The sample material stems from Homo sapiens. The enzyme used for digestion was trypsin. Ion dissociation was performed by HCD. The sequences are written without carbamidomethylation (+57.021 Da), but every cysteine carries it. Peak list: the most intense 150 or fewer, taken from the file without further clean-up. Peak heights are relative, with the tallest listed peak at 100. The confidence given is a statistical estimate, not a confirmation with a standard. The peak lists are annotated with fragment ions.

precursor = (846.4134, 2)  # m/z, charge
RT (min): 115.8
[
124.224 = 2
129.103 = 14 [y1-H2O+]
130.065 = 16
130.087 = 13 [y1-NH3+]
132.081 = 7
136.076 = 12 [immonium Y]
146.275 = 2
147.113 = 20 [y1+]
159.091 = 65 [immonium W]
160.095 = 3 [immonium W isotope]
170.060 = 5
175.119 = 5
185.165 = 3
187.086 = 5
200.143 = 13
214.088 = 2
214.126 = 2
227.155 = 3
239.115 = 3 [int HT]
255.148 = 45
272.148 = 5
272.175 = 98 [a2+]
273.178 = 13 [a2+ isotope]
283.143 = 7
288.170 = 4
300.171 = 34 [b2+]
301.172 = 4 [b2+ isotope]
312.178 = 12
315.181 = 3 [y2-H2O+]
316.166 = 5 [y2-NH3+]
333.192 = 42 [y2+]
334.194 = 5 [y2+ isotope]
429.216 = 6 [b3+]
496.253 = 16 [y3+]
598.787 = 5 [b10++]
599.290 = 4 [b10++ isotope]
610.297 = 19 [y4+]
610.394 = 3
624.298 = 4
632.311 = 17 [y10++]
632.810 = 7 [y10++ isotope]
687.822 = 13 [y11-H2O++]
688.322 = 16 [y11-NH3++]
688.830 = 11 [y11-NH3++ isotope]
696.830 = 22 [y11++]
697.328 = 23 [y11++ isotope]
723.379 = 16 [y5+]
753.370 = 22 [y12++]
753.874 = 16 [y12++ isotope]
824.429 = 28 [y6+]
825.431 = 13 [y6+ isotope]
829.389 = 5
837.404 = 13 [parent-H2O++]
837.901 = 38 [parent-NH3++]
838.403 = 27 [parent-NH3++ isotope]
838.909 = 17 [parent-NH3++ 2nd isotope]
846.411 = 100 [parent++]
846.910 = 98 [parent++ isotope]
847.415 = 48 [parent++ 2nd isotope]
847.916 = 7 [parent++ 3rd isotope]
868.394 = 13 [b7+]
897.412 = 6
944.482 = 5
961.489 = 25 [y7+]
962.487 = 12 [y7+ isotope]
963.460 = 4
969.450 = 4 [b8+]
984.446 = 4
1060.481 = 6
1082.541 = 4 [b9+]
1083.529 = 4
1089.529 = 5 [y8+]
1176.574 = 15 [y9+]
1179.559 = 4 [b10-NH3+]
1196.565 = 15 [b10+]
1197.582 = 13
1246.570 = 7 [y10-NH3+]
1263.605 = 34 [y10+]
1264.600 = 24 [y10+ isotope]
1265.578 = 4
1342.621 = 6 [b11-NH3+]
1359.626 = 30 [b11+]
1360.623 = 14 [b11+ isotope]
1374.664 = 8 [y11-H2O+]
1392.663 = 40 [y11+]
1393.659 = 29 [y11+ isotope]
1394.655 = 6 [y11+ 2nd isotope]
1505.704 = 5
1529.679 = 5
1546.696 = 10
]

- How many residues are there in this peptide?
  13 residues.

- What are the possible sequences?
  WLESSQHTLNYWK (high, 99%)

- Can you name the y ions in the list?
  y1, y2, y3, y4, y5, y6, y7, y8, y9, y10, y11 and y12.

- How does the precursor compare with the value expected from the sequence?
  Error in ppm: +1.1 (calculated m/z 846.4125).

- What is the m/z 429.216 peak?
  Peak m/z 429.216 -> b3+: the first 3 residues (WLE), charge 1+.

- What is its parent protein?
  Nesprin-2 (SYNE2, Q8WXH0), residues 4959 to 4971.